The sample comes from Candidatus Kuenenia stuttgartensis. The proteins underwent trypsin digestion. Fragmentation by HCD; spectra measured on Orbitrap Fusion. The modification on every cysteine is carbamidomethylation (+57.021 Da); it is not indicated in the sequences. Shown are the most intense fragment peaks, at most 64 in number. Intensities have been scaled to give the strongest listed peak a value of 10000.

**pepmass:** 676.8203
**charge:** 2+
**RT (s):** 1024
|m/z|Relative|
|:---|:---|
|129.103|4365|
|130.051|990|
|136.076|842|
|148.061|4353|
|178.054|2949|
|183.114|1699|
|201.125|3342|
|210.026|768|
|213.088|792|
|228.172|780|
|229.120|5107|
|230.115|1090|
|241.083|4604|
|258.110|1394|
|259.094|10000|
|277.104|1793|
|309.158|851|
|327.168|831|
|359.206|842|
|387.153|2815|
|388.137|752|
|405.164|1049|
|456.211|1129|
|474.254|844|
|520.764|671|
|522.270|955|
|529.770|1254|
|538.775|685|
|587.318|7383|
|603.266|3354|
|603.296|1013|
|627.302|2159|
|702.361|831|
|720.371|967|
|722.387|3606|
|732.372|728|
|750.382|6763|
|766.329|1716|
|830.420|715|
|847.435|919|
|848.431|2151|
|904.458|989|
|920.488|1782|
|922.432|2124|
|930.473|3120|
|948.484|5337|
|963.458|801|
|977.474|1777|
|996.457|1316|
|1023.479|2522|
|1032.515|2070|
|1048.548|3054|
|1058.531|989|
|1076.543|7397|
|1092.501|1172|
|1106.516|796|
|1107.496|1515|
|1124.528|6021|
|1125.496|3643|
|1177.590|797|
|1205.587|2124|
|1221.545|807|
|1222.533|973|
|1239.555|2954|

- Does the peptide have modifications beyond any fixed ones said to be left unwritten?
  No, nothing to report.

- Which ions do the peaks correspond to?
  y1 (148.061); y2 (277.104); y3 (405.164); y5 (603.266); y6 (766.329); y7 (922.432); y8 (1023.479); y9 (1124.528); y10 (1239.555); b2 (229.120); b5 (587.318); b6 (750.382); b7 (847.435); b8 (948.484); b9 (1076.543); b9^2+ (538.775); b10 (1205.587); b10^2+ (603.296); y1-H2O (130.051); y2-H2O (259.094); y3-H2O (387.153); y3-NH3 (388.137); y9-H2O (1106.516); y9-NH3 (1107.496); y10-H2O (1221.545); y10-NH3 (1222.533); b6-H2O (732.372); b8-H2O (930.473); b9-H2O (1058.531); b9-H2O^2+ (529.770); a2 (201.125); a6 (722.387); a8 (920.488); a9 (1048.548); a10 (1177.590); internal TQ (230.115); internal QE (258.110); internal PTQ-H2O (309.158); internal PTQ (327.168); internal TTR (359.206); internal PTQE (456.211); internal TTRY (522.270); Imm-Y (136.076)

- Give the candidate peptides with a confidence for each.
  LDTTRYPTQEE
Reliability: 99%

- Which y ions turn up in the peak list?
  y1, y2, y3, y5, y6, y7, y8, y9 and y10.

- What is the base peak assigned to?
  m/z: 259.094 | Ion: y2-H2O | Description: the last 2 residues (EE), charge 1+ after loss of water

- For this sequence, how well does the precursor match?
  From the calculated m/z, 676.8201, an error of +0.3 ppm follows.

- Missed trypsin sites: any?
  Count: 1. Location: after R5.